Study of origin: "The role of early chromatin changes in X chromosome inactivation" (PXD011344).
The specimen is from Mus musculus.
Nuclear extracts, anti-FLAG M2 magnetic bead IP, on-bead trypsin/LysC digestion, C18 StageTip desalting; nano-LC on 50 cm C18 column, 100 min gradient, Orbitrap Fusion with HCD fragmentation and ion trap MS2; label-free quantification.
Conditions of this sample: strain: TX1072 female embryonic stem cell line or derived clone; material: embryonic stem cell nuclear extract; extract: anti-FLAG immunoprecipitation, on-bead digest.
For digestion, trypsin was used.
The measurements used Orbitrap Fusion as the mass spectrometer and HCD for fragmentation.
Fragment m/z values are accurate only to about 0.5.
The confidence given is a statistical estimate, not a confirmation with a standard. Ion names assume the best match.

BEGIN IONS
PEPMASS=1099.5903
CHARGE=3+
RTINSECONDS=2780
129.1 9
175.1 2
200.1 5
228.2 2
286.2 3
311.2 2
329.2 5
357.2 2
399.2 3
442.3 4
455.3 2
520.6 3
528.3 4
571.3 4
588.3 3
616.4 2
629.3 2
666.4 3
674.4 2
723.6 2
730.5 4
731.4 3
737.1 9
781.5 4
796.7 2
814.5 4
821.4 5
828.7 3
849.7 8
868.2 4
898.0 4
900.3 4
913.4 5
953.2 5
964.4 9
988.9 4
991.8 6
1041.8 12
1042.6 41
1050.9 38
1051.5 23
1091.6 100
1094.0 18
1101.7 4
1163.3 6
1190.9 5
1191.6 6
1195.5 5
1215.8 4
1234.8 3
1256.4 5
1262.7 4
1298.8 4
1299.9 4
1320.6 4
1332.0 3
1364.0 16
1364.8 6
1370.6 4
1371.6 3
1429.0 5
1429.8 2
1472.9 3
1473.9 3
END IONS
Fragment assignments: 528.3 y4, 629.3 y5 +T, 730.5 y6 +T, 1262.7 y11, 1472.9 y13 +PL, 737.1 y13^2, 849.7 y16^2 +GPA, 964.4 y18^2 +TK, 1364.0 y25^2, 200.1 b2 +AK, 329.2 b3 +E, 442.3 b4 +I, 571.3 b5 +E, 1370.6 b12, 1234.8 b23^2, 1050.9 b29^3, 129.1 y1-H2O, 311.2 b3-H2O, 1094.0 p-H2O^3, 1371.6 b12 13C, 1473.9 y13 13C
Putative peptide: AKEIESEEQNLVTKGPAPLGTFQVTTPQRK (almost certain)
Chemical formula: C144H238N40O48
Calculated mass: 3295.7412 Da
Intensity explained: 33%
Bond coverage: 13 of 29
Order not fixed by the main ion series: A1-K2, S6-V12, T13-K14, G15-A17, P18-L19, G20-Q23, P27-R29